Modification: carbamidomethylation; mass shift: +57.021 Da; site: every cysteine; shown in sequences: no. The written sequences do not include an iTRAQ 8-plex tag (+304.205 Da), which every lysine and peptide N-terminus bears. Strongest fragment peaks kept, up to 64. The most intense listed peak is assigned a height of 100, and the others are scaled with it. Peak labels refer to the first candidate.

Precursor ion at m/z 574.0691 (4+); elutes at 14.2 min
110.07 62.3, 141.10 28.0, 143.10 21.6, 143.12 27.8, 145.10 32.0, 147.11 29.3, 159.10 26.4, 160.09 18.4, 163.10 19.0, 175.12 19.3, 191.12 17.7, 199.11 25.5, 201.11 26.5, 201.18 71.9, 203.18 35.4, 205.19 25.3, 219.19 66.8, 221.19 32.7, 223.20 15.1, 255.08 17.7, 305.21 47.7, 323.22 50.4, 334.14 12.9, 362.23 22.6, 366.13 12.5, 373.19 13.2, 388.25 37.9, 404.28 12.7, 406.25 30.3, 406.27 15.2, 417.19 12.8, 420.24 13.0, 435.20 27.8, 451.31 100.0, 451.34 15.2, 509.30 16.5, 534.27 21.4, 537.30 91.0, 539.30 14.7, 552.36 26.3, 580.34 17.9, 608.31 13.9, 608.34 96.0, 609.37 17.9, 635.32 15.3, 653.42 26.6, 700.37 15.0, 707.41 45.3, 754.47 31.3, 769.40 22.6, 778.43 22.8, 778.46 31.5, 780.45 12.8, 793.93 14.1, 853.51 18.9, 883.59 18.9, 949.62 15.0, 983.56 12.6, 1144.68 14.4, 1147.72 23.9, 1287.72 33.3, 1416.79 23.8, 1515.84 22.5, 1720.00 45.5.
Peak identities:
mz,ion
451.31,y1
552.36,y2
653.42,y3
754.47,y4
1287.72,y9
1416.79,y10
1515.84,y11
793.93,y12^2+
406.27,b1
537.30,b2
608.34,b3
707.41,b4
778.46,b5
700.37,y10-17^2+
509.30,a2
580.34,a3
435.20,internal EPAH
534.27,internal PAHEV
635.32,internal PAHEVT
110.07,H immonium
Interpretation: TMAVAVEPAHEVTTTK (very high)
PTMs: only the fixed ones; Molecular formula: C86[13C]14H169N25[15N]2O31S; Precursor mass error: -5.9 ppm; Matched intensity: 40%; Bonds covered: 11 of 15; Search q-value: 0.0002; Observed mass: 2292.247 Da; Order not fixed by the main ion series: P8-V12

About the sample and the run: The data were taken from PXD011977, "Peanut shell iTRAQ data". Species of origin: Arachis hypogaea. Experimental condition: run type: fraction series; material: shell; extract: high-pH reversed-phase peptide fraction; itraq channels: mixed treatment conditions. Protein cleavage by trypsin. Mass spectrometer used: TripleTOF 5600.